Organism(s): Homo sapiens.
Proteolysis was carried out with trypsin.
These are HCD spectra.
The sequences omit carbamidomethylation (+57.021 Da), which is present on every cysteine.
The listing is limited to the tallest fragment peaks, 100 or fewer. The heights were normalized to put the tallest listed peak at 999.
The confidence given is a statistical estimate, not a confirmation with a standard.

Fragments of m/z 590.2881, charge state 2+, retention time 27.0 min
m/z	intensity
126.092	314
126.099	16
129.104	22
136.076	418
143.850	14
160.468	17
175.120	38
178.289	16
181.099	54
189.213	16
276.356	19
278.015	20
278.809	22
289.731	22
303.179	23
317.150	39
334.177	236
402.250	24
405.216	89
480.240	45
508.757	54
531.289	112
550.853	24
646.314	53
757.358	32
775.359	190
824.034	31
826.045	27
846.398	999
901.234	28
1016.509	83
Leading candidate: (ac)-YKAEDEVQR, 55%; or YK(ac)AEDEVQR, 45%
These differ only in where the modification sits.
Marked peaks, assuming the first: 175.120 y1+ +R, 303.179 y2+ +Q, 402.250 y3+ +V, 531.289 y4+ +E, 646.314 y5+ +D, 775.359 y6+ +E, 846.398 y7+ +A, 334.177 b2+ +(ac)-YK, 405.216 b3+ +A, 757.358 y6-H2O+, 317.150 b2-NH3+, 136.076 immonium Y